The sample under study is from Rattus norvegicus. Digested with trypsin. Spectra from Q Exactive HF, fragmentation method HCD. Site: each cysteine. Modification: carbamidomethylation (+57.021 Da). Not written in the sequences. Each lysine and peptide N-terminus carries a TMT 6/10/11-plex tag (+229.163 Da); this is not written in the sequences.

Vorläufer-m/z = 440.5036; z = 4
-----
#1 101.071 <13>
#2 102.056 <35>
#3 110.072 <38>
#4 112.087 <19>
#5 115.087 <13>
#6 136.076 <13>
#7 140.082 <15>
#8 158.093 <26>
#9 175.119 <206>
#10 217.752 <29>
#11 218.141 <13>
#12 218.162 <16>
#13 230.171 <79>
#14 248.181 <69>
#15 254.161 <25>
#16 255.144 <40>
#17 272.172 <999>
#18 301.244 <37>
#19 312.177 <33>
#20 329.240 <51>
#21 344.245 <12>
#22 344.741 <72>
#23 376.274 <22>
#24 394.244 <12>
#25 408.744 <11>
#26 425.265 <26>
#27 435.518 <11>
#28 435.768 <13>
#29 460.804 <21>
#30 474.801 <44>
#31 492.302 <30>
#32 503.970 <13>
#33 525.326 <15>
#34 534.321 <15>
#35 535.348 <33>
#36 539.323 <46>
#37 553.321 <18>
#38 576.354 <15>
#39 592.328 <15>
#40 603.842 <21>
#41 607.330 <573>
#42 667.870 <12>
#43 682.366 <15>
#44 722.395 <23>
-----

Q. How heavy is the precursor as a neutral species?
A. From (m/z − 1.00728) × 4 we get 1757.985 Da.

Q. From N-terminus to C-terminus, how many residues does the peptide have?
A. The peptide has 10 residues.

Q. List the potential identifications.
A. KTPYEEQLHR
Chance of being right: 99%
Also possible: none close

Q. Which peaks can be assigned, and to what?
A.
- 175.12: y1
- 312.18: y2
- 425.27: y3
- 553.32: y4
- 682.37: y5
- 344.74: b2 2+
- 474.80: b4 2+
- 539.32: b5 2+
- 603.84: b6 2+
- 667.87: b7 2+
- 158.09: y1-NH3
- 101.07: imm. Q
- 102.06: imm. E
- 110.07: imm. H
- 112.09: imm. R-NH3
- 136.08: imm. Y
- 230.17: cleaved tag

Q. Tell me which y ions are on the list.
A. y1, y2, y3, y4 and y5.

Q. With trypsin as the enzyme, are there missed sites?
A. The chain stayed uncut after K1, which makes 1.

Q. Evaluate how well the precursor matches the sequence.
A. The calculated m/z is 440.5030, so the error is +1.3 ppm.

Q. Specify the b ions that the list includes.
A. b2, b4, b5, b6 and b7.